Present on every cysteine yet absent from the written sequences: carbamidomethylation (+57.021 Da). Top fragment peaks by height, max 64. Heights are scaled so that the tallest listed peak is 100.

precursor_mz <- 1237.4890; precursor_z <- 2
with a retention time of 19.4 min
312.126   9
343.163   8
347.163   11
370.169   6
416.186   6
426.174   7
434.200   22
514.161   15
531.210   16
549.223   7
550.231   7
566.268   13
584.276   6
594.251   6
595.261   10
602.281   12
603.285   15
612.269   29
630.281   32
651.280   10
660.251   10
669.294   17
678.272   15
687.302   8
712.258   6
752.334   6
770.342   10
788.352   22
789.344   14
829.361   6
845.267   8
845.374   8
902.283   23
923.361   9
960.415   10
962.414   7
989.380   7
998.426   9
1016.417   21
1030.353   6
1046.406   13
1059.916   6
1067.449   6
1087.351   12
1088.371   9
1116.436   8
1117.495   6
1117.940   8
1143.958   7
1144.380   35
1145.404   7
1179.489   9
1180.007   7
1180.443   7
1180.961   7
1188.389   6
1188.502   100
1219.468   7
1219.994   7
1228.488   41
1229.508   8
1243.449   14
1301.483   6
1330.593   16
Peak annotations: y3 +GDR 347.163; y4 +S 434.200; y5 +D 549.223; y6 +E 678.272; y7 +S[Phospho] 845.267; y8 +G 902.283; y10 +GA 1030.353; y11 +G 1087.351; y12 +G 1144.380; y13 +V 1243.449; y27²⁺ 1116.436; y29²⁺ +GA 1180.443; b8 531.210; b9 +V 630.281; b10 +G 687.302; b11 +T 788.352; b12 +G 845.374; b15 +GGG 1016.417; b16 +T 1117.495; b19 +GGV 1330.593; y4-H2O 416.186; y6-H2O 660.251; y11-H3PO4 989.380; y12-H3PO4 1046.406; y27-H3PO4²⁺ 1067.449; b7-H2O 426.174; b9-H2O 612.269; b10-H2O 669.294; b11-H2O 770.342; b15-H2O 998.426; prec-H3PO4²⁺ 1188.502; prec-H2O²⁺ 1228.488
Putative IDs: {"GGGAGGSSVGTGGGGTGGVGGGAGS[Phospho]EDSGDR": "80%", "GGGAGGSSVGTGGGGTGGVGGGAGSEDS[Phospho]GDR": "20%"}
Positional isomers that this scan does not fully resolve.
Measured neutral mass: 2472.963 Da

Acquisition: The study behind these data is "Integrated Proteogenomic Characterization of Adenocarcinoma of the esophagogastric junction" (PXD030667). The sample originates from Homo sapiens. Digestion of the proteins employed trypsin. Acquisition instrument: autoflex.